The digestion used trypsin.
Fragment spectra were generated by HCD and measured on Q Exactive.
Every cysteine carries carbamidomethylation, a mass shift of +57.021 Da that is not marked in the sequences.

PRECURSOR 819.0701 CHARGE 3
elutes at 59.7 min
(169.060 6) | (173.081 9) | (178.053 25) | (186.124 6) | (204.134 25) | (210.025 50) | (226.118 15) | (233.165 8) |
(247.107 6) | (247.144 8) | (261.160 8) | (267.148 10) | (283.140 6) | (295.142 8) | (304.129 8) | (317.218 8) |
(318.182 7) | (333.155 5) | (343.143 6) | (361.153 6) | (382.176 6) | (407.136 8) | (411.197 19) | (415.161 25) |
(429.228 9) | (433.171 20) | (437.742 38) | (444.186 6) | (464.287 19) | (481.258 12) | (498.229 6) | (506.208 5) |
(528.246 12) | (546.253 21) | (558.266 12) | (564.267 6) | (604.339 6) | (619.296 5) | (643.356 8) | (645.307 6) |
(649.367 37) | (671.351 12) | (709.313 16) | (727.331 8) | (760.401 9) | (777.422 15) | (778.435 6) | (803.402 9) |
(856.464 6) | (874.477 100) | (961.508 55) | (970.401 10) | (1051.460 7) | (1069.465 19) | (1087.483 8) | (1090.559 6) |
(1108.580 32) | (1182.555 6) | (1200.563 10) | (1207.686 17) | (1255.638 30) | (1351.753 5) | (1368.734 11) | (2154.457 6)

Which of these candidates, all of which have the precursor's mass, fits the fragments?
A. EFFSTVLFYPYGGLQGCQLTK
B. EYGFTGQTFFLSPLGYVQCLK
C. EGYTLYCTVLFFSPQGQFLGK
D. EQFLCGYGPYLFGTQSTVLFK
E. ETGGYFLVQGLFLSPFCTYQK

EGYTLYCTVLFFSPQGQFLGK, option C. A count of matched b and y ions gives 0 for A, 0 for B, 16 for C, 1 for D and 0 for E.

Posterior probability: 99%
Peak identities:
169.06,b2-H2O
186.12,y2-H2O
204.13,y2
226.12,PQ internal
233.17,LF-CO internal
261.16,LF internal
267.15,FF-CO internal
283.14,PQG internal
295.14,FF internal
317.22,y3
318.18,FLG internal
333.16,GQF internal
343.14,CTV-H2O internal
361.15,CTV internal
382.18,FFS internal
411.20,PQGQ internal
429.23,y8-NH3²⁺
433.17,b4-H2O
437.74,y8²⁺
464.29,y4
481.26,y9²⁺
546.25,b5-H2O
558.27,PQGQF internal
564.27,b5
649.37,y6
671.35,PQGQFL internal
709.31,b6-H2O
727.33,b6
760.40,y7-NH3
777.42,y7
874.48,y8
961.51,y9
970.40,b8-H2O
1069.47,b9-H2O
1087.48,b9
1090.56,y10-H2O
1108.58,y10
1182.56,b10-H2O
1200.56,b10
1255.64,y11
1368.73,y12